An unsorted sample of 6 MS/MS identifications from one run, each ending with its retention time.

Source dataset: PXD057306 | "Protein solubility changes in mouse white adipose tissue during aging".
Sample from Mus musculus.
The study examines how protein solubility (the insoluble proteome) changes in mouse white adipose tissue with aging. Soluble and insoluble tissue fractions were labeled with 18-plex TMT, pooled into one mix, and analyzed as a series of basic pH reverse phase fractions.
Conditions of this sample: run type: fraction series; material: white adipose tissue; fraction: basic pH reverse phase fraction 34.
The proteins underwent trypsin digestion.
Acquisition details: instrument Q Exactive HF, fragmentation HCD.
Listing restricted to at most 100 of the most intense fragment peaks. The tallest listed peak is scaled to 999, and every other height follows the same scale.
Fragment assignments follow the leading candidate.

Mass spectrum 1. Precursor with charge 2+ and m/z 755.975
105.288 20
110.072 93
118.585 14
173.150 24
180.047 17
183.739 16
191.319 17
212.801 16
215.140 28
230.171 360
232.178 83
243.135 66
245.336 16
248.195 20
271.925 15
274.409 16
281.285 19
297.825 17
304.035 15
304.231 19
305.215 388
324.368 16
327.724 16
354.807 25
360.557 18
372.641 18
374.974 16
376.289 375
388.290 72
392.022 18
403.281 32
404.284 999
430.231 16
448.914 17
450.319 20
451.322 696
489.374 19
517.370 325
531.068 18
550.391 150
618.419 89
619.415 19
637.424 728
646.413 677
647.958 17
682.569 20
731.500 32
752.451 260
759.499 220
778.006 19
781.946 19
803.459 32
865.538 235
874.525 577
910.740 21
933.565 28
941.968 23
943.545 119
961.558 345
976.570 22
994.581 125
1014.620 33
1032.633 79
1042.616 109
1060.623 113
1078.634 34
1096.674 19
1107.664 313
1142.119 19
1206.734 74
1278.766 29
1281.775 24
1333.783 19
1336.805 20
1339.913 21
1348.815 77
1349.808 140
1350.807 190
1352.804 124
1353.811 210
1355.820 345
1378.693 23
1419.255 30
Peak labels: 451.322 [y1]; 550.391 [y2]; 637.424 [y3]; 752.451 [y4]; 865.538 [y5]; 994.581 [y6]; 1107.664 [y7]; 404.284 [b1]; 517.370 [b2]; 646.413 [b3]; 759.499 [b4]; 874.525 [b5]; 961.558 [b6]; 1060.623 [b7]; 619.415 [y3-H2O]; 976.570 [y6-H2O]; 943.545 [b6-H2O]; 1042.616 [b7-H2O]; 376.289 [a1]; 489.374 [a2]; 618.419 [a3]; 731.500 [a4]; 933.565 [a6]; 1032.633 [a7]; 215.140 [internal LE-CO]; 243.135 [internal LE]; 305.215 [intact tag]
Putative IDs:
  [TMTpro]-VLELDSVK[TMTpro], probability 99%
RT (min): 56.5

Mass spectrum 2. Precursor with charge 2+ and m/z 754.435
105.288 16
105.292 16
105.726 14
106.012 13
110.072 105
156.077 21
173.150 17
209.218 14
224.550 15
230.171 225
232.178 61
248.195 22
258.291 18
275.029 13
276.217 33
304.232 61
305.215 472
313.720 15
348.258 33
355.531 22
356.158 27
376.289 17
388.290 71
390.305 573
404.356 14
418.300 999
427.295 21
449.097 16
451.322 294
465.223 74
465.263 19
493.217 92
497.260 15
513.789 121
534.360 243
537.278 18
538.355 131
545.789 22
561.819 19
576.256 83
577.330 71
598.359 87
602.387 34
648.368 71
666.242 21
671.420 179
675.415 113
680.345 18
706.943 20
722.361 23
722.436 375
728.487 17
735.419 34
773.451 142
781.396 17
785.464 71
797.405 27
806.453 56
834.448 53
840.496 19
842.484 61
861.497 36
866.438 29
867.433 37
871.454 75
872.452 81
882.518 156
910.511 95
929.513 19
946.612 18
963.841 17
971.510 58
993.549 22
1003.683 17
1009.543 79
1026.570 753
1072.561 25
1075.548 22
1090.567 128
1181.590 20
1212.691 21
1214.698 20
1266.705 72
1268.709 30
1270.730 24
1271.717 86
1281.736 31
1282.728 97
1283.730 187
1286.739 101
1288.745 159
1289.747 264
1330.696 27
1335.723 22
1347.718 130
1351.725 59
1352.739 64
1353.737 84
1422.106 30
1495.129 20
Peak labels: 451.322 [y1]; 598.359 [y2]; 735.419 [y3]; 497.260 [y6++]; 1090.567 [y7]; 545.789 [y7++]; 418.300 [b1]; 602.387 [b3]; 773.451 [b5]; 910.511 [b6]; 534.360 [y2-CH4SO]; 671.420 [y3-CH4SO]; 785.464 [y4-CH4SO]; 842.484 [y5-CH4SO]; 929.513 [y6-CH4SO]; 465.263 [y6-CH4SO++]; 1026.570 [y7-CH4SO]; 1072.561 [y7-H2O]; 513.789 [y7-CH4SO++]; 537.278 [y7-NH3++]; 993.549 [b7-CH4SO]; 390.305 [a1]; 882.518 [a6]; 722.436 [precursor-CH4SO++]; 356.158 [internal PSGN]; 493.217 [internal PSGNH]; 110.072 [Imm-H]; 305.215 [intact tag]
Putative IDs:
  [TMTpro]-LPSGNHM[Oxidation]K[TMTpro], probability 99%
RT (min): 11.8

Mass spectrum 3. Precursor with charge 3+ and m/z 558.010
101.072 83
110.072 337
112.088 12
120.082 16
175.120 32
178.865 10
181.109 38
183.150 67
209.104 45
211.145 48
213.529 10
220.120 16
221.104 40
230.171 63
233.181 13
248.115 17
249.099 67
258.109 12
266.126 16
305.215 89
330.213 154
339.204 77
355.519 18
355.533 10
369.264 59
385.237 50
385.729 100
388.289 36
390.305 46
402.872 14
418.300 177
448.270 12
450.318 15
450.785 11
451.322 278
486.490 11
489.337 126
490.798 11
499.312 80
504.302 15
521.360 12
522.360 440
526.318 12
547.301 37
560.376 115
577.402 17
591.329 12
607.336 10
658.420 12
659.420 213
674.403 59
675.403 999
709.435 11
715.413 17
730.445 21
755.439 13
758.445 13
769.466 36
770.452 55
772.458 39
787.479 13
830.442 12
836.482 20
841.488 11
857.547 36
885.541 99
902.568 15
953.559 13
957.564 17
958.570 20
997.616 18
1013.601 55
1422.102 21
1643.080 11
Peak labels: 451.322 [y1]; 522.360 [y2]; 659.420 [y3]; 330.213 [y3++]; 787.479 [y4]; 450.785 [y5++]; 997.616 [y6]; 499.312 [y6++]; 418.300 [b1]; 489.337 [b2]; 560.376 [b3]; 675.403 [b4]; 772.458 [b5]; 885.541 [b6]; 1013.601 [b7]; 769.466 [y4-H2O]; 770.452 [y4-NH3]; 385.729 [y4-NH3++]; 490.798 [y6-NH3++]; 390.305 [a1]; 857.547 [a6]; 181.109 [internal HA-CO]; 183.150 [internal PL-CO]; 209.104 [internal HA]; 211.145 [internal PL]; 258.109 [internal AAD]; 266.126 [internal QH]; 339.204 [internal PLQ]; 547.301 [internal PLQHA]; 101.072 [Imm-Q]; 110.072 [Imm-H]; 305.215 [intact tag]
Putative IDs:
  [TMTpro]-LAADPLQHAK[TMTpro], probability 99%
RT (min): 32.7

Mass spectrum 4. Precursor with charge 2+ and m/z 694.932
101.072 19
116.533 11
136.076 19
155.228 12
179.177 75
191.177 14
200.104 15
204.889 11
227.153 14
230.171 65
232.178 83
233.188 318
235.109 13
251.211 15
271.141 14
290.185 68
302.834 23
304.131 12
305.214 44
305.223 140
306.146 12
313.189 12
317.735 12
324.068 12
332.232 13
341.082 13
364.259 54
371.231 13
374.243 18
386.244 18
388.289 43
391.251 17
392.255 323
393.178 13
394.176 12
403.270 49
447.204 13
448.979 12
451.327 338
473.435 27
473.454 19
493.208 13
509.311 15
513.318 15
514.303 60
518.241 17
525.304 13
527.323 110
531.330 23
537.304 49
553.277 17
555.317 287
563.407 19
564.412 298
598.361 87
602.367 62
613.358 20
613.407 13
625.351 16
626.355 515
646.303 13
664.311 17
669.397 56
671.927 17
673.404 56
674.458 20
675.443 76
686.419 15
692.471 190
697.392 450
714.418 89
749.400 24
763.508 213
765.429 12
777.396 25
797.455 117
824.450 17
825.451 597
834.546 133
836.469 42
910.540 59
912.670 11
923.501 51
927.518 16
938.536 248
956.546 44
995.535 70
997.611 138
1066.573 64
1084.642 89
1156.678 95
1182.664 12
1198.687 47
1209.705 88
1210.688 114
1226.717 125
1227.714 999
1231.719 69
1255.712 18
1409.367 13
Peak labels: 451.327 [y1]; 564.412 [y2]; 692.471 [y3]; 763.508 [y4]; 834.546 [y5]; 997.611 [y6]; 392.255 [b1]; 555.317 [b2]; 626.355 [b3]; 697.392 [b4]; 825.451 [b5]; 938.536 [b6]; 674.458 [y3-H2O]; 675.443 [y3-NH3]; 537.304 [b2-H2O]; 364.259 [a1]; 527.323 [a2]; 598.361 [a3]; 669.397 [a4]; 797.455 [a5]; 910.540 [a6]; 686.419 [precursor-NH3++]; 200.104 [internal AQ]; 235.109 [internal YA]; 271.141 [internal AAQ]; 306.146 [internal YAA]; 313.189 [internal AQL]; 101.072 [Imm-Q]; 136.076 [Imm-Y]
Putative IDs:
  [TMTpro]-SYAAQLK[TMTpro], probability 90%
RT (min): 26.3

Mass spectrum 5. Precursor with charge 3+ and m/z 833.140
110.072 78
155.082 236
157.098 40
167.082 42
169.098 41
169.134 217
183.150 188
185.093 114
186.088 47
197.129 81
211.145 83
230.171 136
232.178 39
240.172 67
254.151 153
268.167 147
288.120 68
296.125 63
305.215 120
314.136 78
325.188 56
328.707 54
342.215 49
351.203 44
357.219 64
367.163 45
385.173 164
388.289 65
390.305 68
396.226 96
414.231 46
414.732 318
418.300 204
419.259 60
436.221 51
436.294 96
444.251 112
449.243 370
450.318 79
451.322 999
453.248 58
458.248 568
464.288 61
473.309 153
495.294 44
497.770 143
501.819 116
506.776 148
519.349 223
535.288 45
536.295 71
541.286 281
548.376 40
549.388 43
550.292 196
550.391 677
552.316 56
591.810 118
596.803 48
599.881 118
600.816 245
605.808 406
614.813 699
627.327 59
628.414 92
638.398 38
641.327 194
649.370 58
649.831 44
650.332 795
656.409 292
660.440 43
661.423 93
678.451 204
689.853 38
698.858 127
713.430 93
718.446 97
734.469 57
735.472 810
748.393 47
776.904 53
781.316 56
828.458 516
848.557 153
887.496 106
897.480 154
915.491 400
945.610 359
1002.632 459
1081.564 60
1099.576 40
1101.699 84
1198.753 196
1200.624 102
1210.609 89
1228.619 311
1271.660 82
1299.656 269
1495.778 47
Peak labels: 451.322 [y1]; 550.391 [y2]; 678.451 [y3]; 735.472 [y4]; 848.557 [y5]; 945.610 [y6]; 473.309 [y6++]; 1002.632 [y7]; 501.819 [y7++]; 1101.699 [y8]; 1198.753 [y9]; 599.881 [y9++]; 418.300 [b1]; 519.349 [b2]; 656.409 [b3]; 328.707 [b3++]; 713.430 [b4]; 357.219 [b4++]; 828.458 [b5]; 414.732 [b5++]; 915.491 [b6]; 458.248 [b6++]; 506.776 [b7++]; 1099.576 [b8]; 550.292 [b8++]; 1228.619 [b9]; 614.813 [b9++]; 1299.656 [b10]; 650.332 [b10++]; 698.858 [b11++]; 1495.778 [b12]; 748.393 [b12++]; 776.904 [b13++]; 660.440 [y3-H2O]; 661.423 [y3-NH3]; 718.446 [y4-NH3]; 638.398 [b3-H2O]; 897.480 [b6-H2O]; 449.243 [b6-H2O++]; 497.770 [b7-H2O++]; 1081.564 [b8-H2O]; 541.286 [b8-H2O++]; 1210.609 [b9-H2O]; 605.808 [b9-H2O++]; 641.327 [b10-H2O++]; 689.853 [b11-H2O++]; 390.305 [a1]; 628.414 [a3]; 887.496 [a6]; 1200.624 [a9]; 1271.660 [a10]; 155.082 [internal GP]; 157.098 [internal VG]; 167.082 [internal SP-H2O]; 169.098 [internal AP]; 169.134 [internal PV-CO]; 183.150 [internal PL-CO]; 185.093 [internal SP]; 186.088 [internal GQ]; 197.129 [internal PV]; 211.145 [internal PL]; 254.151 [internal PVG]; 268.167 [internal APV]; 288.120 [internal SEA]; 296.125 [internal PSE-H2O]; 314.136 [internal PSE]; 325.188 [internal APVG]; 351.203 [internal PVGP]; 385.173 [internal PSEA]; 396.226 [internal PLGQ]; 464.288 [internal PVGPL]; 495.294 [internal PLGQV]; 110.072 [Imm-H]; 305.215 [intact tag]
Putative IDs:
  [TMTpro]-LTHGDSPSEAPVGPLGQVK[TMTpro], probability 99%
RT (min): 46.4

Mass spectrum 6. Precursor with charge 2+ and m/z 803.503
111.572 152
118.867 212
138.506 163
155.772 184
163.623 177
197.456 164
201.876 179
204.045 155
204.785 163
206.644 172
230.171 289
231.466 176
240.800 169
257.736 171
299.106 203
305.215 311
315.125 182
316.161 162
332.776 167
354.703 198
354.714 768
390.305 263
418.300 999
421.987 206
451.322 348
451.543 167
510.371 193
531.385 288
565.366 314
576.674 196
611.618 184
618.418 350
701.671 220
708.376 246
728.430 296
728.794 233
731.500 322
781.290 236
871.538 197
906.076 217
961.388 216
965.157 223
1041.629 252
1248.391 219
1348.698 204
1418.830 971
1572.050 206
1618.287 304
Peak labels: 451.322 [y1]; 565.366 [y2]; 728.430 [y3]; 418.300 [b1]; 531.385 [b2]; 618.418 [b3]; 731.500 [b4]; 1041.629 [b6]; 390.305 [a1]; 305.215 [intact tag]
Putative IDs:
  [TMTpro]-LLSLFYNK[TMTpro], probability 99%
RT (min): 93.3